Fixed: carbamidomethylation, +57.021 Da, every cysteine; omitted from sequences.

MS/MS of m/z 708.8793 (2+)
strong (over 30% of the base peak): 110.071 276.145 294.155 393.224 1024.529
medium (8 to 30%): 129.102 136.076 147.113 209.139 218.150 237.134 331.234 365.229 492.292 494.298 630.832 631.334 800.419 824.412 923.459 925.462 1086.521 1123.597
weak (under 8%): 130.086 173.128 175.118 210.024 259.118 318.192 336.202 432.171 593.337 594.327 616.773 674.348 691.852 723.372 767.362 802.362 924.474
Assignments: 147.113: y1; 218.150: y2; 331.234: y3; 494.298: y4; 723.372: y6; 824.412: y7; 925.462: y8; 1024.529: y9; 1123.597: y10; 630.832: y11²⁺; 294.155: b3; 393.224: b4; 492.292: b5; 593.337: b6; 923.459: b9; 1086.521: b10; 130.086: y1-NH3; 276.145: b3-H2O; 129.102: a2; 365.229: a4; 209.139: internal-VH-CO; 237.134: internal-VH; 336.202: internal-VHV; 432.171: internal-TTND; 110.071: Imm-H; 136.076: Imm-Y; 631.334: y11²⁺ M+1
Plausible peptides: {"GVHVVTTNDYLAK": "secure"}
Modified residues: none
Elemental formula: C63H101N17O20
Monoisotopic mass: 1415.7409 Da
Precursor error: +2.2 ppm
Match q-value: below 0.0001
Source protein: Protein translocase subunit SecA (secA, A0A9R0UD92)
Residues: 122-134
Protein's organism: Amycolatopsis mediterranei
Order not fixed by the main ion series: G1-V2, N8-D9

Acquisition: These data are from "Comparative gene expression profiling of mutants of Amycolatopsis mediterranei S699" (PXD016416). Source organism: Amycolatopsis mediterranei S699. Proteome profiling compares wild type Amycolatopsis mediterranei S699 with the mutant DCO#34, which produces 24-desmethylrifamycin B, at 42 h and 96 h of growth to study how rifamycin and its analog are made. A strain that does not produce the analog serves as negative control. Experimental condition: material: cells. The protease here was trypsin. Instrument for these spectra: Q Exactive.